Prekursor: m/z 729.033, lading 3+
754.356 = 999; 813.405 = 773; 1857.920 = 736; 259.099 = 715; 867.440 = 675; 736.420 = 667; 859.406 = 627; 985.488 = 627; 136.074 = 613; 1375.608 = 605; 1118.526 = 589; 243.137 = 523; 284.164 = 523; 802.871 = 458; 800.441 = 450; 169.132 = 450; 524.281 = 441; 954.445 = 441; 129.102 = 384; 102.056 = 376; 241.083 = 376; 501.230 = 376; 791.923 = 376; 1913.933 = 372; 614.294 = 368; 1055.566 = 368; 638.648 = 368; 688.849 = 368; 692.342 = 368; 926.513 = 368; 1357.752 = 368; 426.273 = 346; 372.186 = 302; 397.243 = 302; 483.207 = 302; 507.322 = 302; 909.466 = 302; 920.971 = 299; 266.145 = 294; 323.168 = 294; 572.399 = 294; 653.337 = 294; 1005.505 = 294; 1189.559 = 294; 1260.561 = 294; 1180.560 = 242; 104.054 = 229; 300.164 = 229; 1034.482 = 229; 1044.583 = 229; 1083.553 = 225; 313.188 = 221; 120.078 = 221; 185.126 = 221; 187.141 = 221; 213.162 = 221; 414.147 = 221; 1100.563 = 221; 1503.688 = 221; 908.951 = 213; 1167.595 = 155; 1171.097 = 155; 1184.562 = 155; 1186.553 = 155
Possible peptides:
1. ALSPVLTQDAANHIAEEYSR | good
Modifications: none
Calculated monoisotopic mass: 2184.0811 Da
Explained intensity: 21%
Backbone bonds with an ion: 9 of 19
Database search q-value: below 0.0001
Measured neutral mass: 2184.077 Da
Order not shown by the fragments: A1-L2, D9-A10, N12-R20
Assignments:
754.356 = 999 [n/a]; 813.405 = 773 [n/a]; 1857.920 = 736 [n/a]; 259.099 = 715 [n/a]; 867.440 = 675 [n/a]; 736.420 = 667 [n/a]; 859.406 = 627 [y15(2+)]; 985.488 = 627 [n/a]; 136.074 = 613 [imm. Y]; 1375.608 = 605 [y12]; 1118.526 = 589 [y9]; 243.137 = 523 [n/a]; 284.164 = 523 [n/a]; 802.871 = 458 [y14(2+)]; 800.441 = 450 [n/a]; 169.132 = 450 [n/a]; 524.281 = 441 [n/a]; 954.445 = 441 [n/a]; 129.102 = 384 [n/a]; 102.056 = 376 [imm. E]; 241.083 = 376 [n/a]; 501.230 = 376 [n/a]; 791.923 = 376 [n/a]; 1913.933 = 372 [y17]; 614.294 = 368 [n/a]; 1055.566 = 368 [n/a]; 638.648 = 368 [y17(3+)]; 688.849 = 368 [n/a]; 692.342 = 368 [n/a]; 926.513 = 368 [n/a]; 1357.752 = 368 [n/a]; 426.273 = 346 [n/a]; 372.186 = 302 [n/a]; 397.243 = 302 [n/a]; 483.207 = 302 [n/a]; 507.322 = 302 [n/a]; 909.466 = 302 [n/a]; 920.971 = 299 [n/a]; 266.145 = 294 [n/a]; 323.168 = 294 [n/a]; 572.399 = 294 [n/a]; 653.337 = 294 [n/a]; 1005.505 = 294 [n/a]; 1189.559 = 294 [y10]; 1260.561 = 294 [n/a]; 1180.560 = 242 [n/a]; 104.054 = 229 [n/a]; 300.164 = 229 [n/a]; 1034.482 = 229 [n/a]; 1044.583 = 229 [n/a]; 1083.553 = 225 [n/a]; 313.188 = 221 [n/a]; 120.078 = 221 [n/a]; 185.126 = 221 [b2]; 187.141 = 221 [n/a]; 213.162 = 221 [n/a]; 414.147 = 221 [n/a]; 1100.563 = 221 [n/a]; 1503.688 = 221 [y13]; 908.951 = 213 [y16(2+)]; 1167.595 = 155 [n/a]; 1171.097 = 155 [n/a]; 1184.562 = 155 [n/a]; 1186.553 = 155 [n/a]

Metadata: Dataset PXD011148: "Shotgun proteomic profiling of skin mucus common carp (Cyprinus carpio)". The sample was prepared from Cyprinus carpio. Sample details: material: skin mucus; treatment: Ichthyophthirius multifiliis exposure by cohabitation; time: 9 days post-exposure; group: exposed 9 days. Cleavage enzyme: trypsin. The peptides were measured on TripleTOF 5600.